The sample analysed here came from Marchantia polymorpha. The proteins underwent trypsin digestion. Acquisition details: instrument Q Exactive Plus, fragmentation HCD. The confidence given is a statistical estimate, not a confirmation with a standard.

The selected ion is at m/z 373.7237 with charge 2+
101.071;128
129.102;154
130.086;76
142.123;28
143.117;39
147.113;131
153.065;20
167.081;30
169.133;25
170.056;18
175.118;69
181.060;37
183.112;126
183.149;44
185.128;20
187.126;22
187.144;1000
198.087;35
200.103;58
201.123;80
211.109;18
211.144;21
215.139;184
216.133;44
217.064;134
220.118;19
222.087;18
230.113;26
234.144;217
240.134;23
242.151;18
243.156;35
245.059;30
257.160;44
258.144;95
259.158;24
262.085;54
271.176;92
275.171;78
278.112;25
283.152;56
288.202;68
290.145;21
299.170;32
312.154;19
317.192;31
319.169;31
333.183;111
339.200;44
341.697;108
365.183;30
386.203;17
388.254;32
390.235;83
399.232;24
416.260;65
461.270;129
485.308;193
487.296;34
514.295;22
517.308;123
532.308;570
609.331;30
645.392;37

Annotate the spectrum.
129.102 -> y1-H2O | 130.086 -> y1-NH3 | 147.113 -> y1 | 185.128 -> internal-LA | 187.144 -> a2 | 200.103 -> internal-AAG | 215.139 -> b2 | 216.133 -> y2-H2O | 234.144 -> y2 | 258.144 -> y6-NH3²⁺ | 299.170 -> internal-AAGV | 339.200 -> b4-H2O | 390.235 -> y4 | 461.270 -> y5 | 514.295 -> y6-H2O | 532.308 -> y6 | 645.392 -> y7

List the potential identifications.
TLAAGVSK
Match probability: 0.99